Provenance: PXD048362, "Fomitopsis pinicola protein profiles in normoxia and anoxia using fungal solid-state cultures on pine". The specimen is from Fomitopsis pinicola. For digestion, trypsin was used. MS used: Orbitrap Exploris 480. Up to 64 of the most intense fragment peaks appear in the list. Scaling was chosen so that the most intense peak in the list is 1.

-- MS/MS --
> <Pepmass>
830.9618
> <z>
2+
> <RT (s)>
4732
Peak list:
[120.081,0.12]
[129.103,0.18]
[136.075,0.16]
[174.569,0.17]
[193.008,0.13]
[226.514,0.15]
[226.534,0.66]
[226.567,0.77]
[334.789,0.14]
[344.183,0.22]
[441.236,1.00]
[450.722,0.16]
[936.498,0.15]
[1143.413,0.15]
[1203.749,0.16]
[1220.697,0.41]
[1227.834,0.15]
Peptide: KPLPDSVQILEPPLD, probability 0.60
Fragment ions:
y3 344.18
y4 441.24
b11 1220.70